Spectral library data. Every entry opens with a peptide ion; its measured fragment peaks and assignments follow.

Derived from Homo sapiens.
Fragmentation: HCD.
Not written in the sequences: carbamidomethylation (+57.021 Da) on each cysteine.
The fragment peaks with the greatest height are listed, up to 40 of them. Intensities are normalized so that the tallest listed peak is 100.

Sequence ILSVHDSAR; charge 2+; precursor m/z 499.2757
m/z=110.0719, y=17, annotation=immonium H;
m/z=129.1025, y=6;
m/z=136.0759, y=6;
m/z=159.1129, y=8;
m/z=175.1195, y=11, annotation=y1+;
m/z=199.1810, y=51, annotation=a2+;
m/z=201.1239, y=5, annotation=LS internal;
m/z=215.1389, y=4;
m/z=227.1758, y=22, annotation=b2+;
m/z=253.0933, y=9, annotation=HD internal;
m/z=293.1410, y=25, annotation=y5++;
m/z=293.6426, y=34;
m/z=296.1975, y=10, annotation=b3-H2O+;
m/z=314.2079, y=10, annotation=b3+;
m/z=324.1672, y=4, annotation=SVH internal;
m/z=333.1885, y=22, annotation=y3+;
m/z=338.1834, y=4;
m/z=342.6766, y=5, annotation=y6++;
m/z=343.1774, y=9;
m/z=377.6888, y=3;
m/z=386.1923, y=8, annotation=y7++;
m/z=386.6927, y=23;
m/z=401.7143, y=4;
m/z=434.2292, y=3;
m/z=434.7290, y=5;
m/z=439.1954, y=4, annotation=SVHD internal;
m/z=442.7351, y=5, annotation=y8++;
m/z=443.2346, y=26;
m/z=448.2157, y=21, annotation=y4+;
m/z=490.7730, y=4;
m/z=585.2737, y=29, annotation=y5+;
m/z=586.2776, y=40;
m/z=596.3492, y=3;
m/z=684.3448, y=8, annotation=y6+;
m/z=685.3474, y=15;
m/z=754.3602, y=4;
m/z=759.4174, y=4;
m/z=771.3763, y=31, annotation=y7+;
m/z=772.3784, y=100;
m/z=885.4626, y=17
Reliability: 0.99

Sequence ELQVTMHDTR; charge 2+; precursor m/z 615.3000
m/z=197.1300, y=5;
m/z=200.1409, y=5, annotation=QV-CO internal;
m/z=215.1395, y=25, annotation=a2+;
m/z=228.1350, y=15, annotation=QV internal;
m/z=229.1185, y=6;
m/z=232.0614, y=6;
m/z=243.1345, y=6, annotation=b2+;
m/z=255.0201, y=6;
m/z=264.1351, y=31;
m/z=276.1678, y=68, annotation=y2+;
m/z=342.2044, y=7;
m/z=353.1824, y=26, annotation=b3-H2O+;
m/z=371.1953, y=34, annotation=b3+;
m/z=391.1931, y=6, annotation=y3+;
m/z=399.3839, y=6;
m/z=436.7423, y=59;
m/z=447.7289, y=6;
m/z=469.7149, y=6;
m/z=470.7042, y=5;
m/z=485.7294, y=14, annotation=y8-NH3++;
m/z=494.2381, y=29, annotation=y8++;
m/z=500.7675, y=6;
m/z=528.2552, y=17, annotation=y4+;
m/z=553.3036, y=6, annotation=b5-H2O+;
m/z=582.3057, y=6;
m/z=587.9742, y=6;
m/z=606.2999, y=100, annotation=precursor-H2O++;
m/z=613.4586, y=5;
m/z=659.2953, y=23, annotation=y5+;
m/z=703.3210, y=6;
m/z=760.3447, y=68, annotation=y6+;
m/z=767.8945, y=8;
m/z=774.3559, y=9;
m/z=859.4124, y=33, annotation=y7+;
m/z=872.4764, y=9;
m/z=888.4294, y=6;
m/z=936.4120, y=6;
m/z=954.4399, y=32, annotation=b8+;
m/z=966.4684, y=20;
m/z=987.4697, y=18, annotation=y8+
Reliability: 0.90

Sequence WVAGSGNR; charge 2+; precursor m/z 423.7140
m/z=120.0809, y=24;
m/z=127.0865, y=2;
m/z=130.0651, y=8;
m/z=132.0809, y=6;
m/z=144.0807, y=3;
m/z=158.0930, y=2, annotation=y1-NH3+;
m/z=159.0916, y=21, annotation=immonium W;
m/z=170.0600, y=15;
m/z=175.1189, y=7, annotation=y1+;
m/z=184.1120, y=2;
m/z=186.1277, y=11;
m/z=187.0866, y=8;
m/z=191.1178, y=9;
m/z=196.1117, y=2;
m/z=213.1385, y=9;
m/z=219.1125, y=3;
m/z=241.1334, y=29;
m/z=255.1452, y=3;
m/z=258.1599, y=42, annotation=a2+;
m/z=269.1280, y=6;
m/z=272.1353, y=2, annotation=y2-NH3+;
m/z=272.1677, y=2;
m/z=284.1705, y=2;
m/z=286.1552, y=9, annotation=b2+;
m/z=312.1703, y=4;
m/z=343.2087, y=7;
m/z=346.1826, y=3, annotation=y3+;
m/z=415.2014, y=5, annotation=precursor-NH3++;
m/z=416.1898, y=2, annotation=y4-NH3+;
m/z=433.2148, y=3, annotation=y4+;
m/z=458.2359, y=7;
m/z=473.2106, y=2, annotation=y5-NH3+;
m/z=490.2368, y=20, annotation=y5+;
m/z=543.2631, y=3, annotation=y6-H2O+;
m/z=544.2485, y=6, annotation=y6-NH3+;
m/z=561.2739, y=100, annotation=y6+;
m/z=630.2839, y=21;
m/z=660.3418, y=23, annotation=y7+;
m/z=701.3196, y=11;
m/z=715.3450, y=3
Reliability: 0.99

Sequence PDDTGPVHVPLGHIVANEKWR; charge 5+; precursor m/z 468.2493
m/z=110.0717, y=100, annotation=immonium H;
m/z=129.1026, y=18;
m/z=175.1195, y=18, annotation=y1+;
m/z=183.1493, y=15;
m/z=185.0559, y=19;
m/z=185.0923, y=19, annotation=a2+;
m/z=203.0672, y=16, annotation=DD-CO internal;
m/z=209.1397, y=29, annotation=VH-CO internal;
m/z=213.0874, y=16, annotation=b2+;
m/z=231.0618, y=20, annotation=DD internal;
m/z=237.1353, y=36, annotation=VH internal;
m/z=328.1148, y=19, annotation=b3+;
m/z=361.1986, y=48, annotation=y2+;
m/z=384.8808, y=26, annotation=y9+++;
m/z=402.2119, y=27, annotation=y6++;
m/z=405.2245, y=21, annotation=PLGH internal;
m/z=410.1859, y=52, annotation=b8++;
m/z=414.7350, y=31;
m/z=414.9850, y=22;
m/z=451.7457, y=44, annotation=y7++;
m/z=454.9838, y=17;
m/z=459.7202, y=22, annotation=b9++;
m/z=473.9340, y=67, annotation=y12+++;
m/z=486.1837, y=54, annotation=b5+;
m/z=489.2957, y=25, annotation=y3+;
m/z=504.2956, y=16;
m/z=508.2884, y=32, annotation=y8++;
m/z=552.6422, y=23, annotation=y14+++;
m/z=605.3290, y=29, annotation=y10++;
m/z=618.3392, y=19, annotation=y4+;
m/z=637.0220, y=25, annotation=y17+++;
m/z=637.3579, y=38, annotation=y17+++ 13C;
m/z=671.0386, y=26;
m/z=682.3065, y=22, annotation=b7+;
m/z=710.3959, y=77, annotation=y12++;
m/z=732.3795, y=20, annotation=y5+;
m/z=760.4267, y=16;
m/z=803.4174, y=53, annotation=y6+;
m/z=902.4855, y=58, annotation=y7+;
m/z=1015.5682, y=20, annotation=y8+
Reliability: 0.99